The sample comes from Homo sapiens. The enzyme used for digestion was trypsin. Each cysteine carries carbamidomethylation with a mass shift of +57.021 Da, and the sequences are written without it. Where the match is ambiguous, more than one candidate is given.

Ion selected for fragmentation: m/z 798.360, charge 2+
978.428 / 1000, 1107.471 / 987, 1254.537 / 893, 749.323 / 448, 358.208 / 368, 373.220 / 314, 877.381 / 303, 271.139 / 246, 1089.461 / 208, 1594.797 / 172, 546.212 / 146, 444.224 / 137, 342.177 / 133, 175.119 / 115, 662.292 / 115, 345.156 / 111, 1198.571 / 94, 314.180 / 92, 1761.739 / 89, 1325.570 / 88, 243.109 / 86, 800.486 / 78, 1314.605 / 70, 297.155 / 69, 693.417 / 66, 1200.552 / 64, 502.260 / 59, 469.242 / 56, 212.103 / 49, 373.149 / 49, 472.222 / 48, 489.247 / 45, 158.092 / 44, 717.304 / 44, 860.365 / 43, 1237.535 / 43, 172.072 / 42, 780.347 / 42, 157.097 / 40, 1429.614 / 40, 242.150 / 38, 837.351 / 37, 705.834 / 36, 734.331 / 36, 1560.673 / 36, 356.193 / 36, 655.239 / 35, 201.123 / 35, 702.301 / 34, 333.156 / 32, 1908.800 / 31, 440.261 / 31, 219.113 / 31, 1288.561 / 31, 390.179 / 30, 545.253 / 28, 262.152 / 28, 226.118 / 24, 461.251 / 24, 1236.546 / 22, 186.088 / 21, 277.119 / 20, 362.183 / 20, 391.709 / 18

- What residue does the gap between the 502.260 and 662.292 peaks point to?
  A gap of 160.032 fits cysteine (C) with carbamidomethylation, residue mass 160.031.

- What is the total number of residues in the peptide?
  The peptide has 14 residues.

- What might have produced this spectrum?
  - VGNAFETQSCEPTR (0.99)

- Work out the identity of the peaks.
  * 157.097 = b2
* 158.092 = y1-NH3
* 172.072 = int. GN
* 175.119 = y1
* 186.088 = int. NA
* 219.113 = int. AF
* 243.109 = int. GNA
* 271.139 = b3
* 277.119 = int. FE
* 314.180 = a4
* 333.156 = int. NAF
* 342.177 = b4
* 356.193 = y3-NH3
* 373.220 = y3
* 390.179 = int. GNAF
* 461.251 = a5
* 472.222 = b5-NH3
* 489.247 = b5
* 502.260 = y4
* 662.292 = y5
* 702.301 = b7-NH3
* 749.323 = y6
* 877.381 = y7
* 978.428 = y8
* 1089.461 = y9-H2O
* 1107.471 = y9
* 1254.537 = y10
* 1325.570 = y11